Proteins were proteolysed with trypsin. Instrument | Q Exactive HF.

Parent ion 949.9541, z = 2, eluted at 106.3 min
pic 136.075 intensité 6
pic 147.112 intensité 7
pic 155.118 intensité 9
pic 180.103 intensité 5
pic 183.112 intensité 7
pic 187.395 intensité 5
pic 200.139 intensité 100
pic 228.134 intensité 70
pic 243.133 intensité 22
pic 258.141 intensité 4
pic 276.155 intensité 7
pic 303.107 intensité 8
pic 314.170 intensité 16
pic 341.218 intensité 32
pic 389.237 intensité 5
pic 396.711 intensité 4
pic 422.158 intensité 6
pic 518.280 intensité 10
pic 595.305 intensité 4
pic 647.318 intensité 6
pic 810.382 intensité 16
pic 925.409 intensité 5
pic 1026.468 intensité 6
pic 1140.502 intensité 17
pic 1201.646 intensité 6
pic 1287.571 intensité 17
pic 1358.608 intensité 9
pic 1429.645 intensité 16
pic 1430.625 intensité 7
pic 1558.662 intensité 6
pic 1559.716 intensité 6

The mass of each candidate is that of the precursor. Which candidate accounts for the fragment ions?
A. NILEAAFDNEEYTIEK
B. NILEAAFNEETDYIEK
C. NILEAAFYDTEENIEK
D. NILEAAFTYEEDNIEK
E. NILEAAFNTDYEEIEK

Best fit: E
Per candidate, the matched b and y ions number 10 for A, 11 for B, 10 for C, 10 for D and 15 for E.

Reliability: almost certain
Peak labels:
* 147.112 = y1+
* 276.155 = y2+
* 389.237 = y3+
* 518.280 = y4+
* 647.318 = y5+
* 810.382 = y6+
* 925.409 = y7+
* 1026.468 = y8+
* 1140.502 = y9+
* 1287.571 = y10+
* 1358.608 = y11+
* 1429.645 = y12+
* 1558.662 = y13+
* 228.134 = b2+
* 341.218 = b3+
* 258.141 = y2-H2O+
* 595.305 = b6-NH3+
* 200.139 = a2+
* 243.133 = internal-LE
* 314.170 = internal-LEA
* 422.158 = internal-YEE
* 136.075 = Imm-Y